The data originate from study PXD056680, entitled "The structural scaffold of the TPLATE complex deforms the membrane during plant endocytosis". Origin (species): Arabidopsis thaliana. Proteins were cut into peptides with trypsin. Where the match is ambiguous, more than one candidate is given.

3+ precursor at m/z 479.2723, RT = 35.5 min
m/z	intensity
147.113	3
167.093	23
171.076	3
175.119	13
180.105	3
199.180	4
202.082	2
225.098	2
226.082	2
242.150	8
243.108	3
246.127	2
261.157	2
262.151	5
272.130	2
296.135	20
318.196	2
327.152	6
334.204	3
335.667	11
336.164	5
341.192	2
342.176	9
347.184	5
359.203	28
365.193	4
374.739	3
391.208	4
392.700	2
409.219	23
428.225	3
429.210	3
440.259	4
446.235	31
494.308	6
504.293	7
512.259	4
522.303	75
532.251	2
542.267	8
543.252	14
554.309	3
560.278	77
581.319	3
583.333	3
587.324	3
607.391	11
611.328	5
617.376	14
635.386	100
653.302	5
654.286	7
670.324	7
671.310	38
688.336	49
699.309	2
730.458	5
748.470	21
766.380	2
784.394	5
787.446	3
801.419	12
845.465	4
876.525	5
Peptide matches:
- H(cam)TIILLQNSPSR | 45%
- (cam)-HTIILLQNSPSR | 25%
Explained peaks for the first candidate: 167.093 -> a1; 175.119 -> y1; 180.105 -> y3 2+; 202.082 -> internal-NS; 242.150 -> internal-LQ; 243.108 -> internal-QN; 262.151 -> y2; 272.130 -> y5-NH3 2+; 296.135 -> b2; 318.196 -> b5 2+; 335.667 -> y6-H2O 2+; 341.192 -> y3-H2O; 342.176 -> y3-NH3; 359.203 -> y3; 374.739 -> b6 2+; 391.208 -> b3-H2O; 392.700 -> y7-NH3 2+; 409.219 -> b3; 428.225 -> y4-H2O; 429.210 -> y4-NH3; 446.235 -> y4; 494.308 -> a4; 504.293 -> b4-H2O; 522.303 -> b4; 542.267 -> y5-H2O; 543.252 -> y5-NH3; 560.278 -> y5; 607.391 -> a5; 617.376 -> b5-H2O; 635.386 -> b5; 670.324 -> y6-H2O; 671.310 -> y6-NH3; 688.336 -> y6; 730.458 -> b6-H2O; 748.470 -> b6; 784.394 -> y7-NH3; 801.419 -> y7; 876.525 -> b7